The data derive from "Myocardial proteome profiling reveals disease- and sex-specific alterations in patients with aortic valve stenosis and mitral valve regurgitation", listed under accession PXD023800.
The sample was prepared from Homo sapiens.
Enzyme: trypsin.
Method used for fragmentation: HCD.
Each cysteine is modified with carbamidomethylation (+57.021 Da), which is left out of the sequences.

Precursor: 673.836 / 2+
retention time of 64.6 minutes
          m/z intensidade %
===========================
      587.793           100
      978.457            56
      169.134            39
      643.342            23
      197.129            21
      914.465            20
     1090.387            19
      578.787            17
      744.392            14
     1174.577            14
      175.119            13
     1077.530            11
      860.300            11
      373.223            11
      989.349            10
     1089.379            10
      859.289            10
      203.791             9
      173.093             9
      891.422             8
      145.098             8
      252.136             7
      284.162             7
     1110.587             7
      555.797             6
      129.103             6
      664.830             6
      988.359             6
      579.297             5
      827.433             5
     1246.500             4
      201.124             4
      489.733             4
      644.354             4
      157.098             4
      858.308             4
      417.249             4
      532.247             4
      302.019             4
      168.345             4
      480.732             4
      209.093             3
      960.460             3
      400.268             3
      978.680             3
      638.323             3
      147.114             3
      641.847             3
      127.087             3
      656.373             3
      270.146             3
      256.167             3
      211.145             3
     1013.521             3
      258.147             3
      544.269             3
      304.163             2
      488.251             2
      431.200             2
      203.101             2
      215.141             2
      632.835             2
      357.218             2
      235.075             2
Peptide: ATPVSM(ox)TPEIER
Posterior probability: 0.99
Other candidates: n/a
Backbone bonds with an ion: 10 of 11
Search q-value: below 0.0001
Source protein: Nebulette (NEBL, O76041)
Position in protein: 664-675
Organism: Homo sapiens
Fragment matches:
a(2): 145.098
internal PV-CO: 169.134
b(2): 173.093
y(1): 175.119
internal PV: 197.129
internal SM(ox): 235.075
b(3)-H2O: 252.136
b(3): 270.146
internal PVS: 284.162
y(2): 304.163
y(3): 417.249
internal PVSM(ox): 431.200
y(8)-H2O 2+: 480.732
y(8) 2+: 489.733
internal PVSM(ox)T: 532.247
y(10)-CH4SO 2+: 555.797
y(10)-H2O 2+: 578.787
y(10) 2+: 587.793
y(11) 2+: 638.323
y(5): 643.342
precursor-H2O 2+: 664.830
y(6): 744.392
y(7)-CH4SO: 827.433
y(7): 891.422
y(8)-CH4SO: 914.465
y(8)-H2O: 960.460
y(8): 978.457
y(9): 1077.530
y(10)-CH4SO: 1110.587
y(10): 1174.577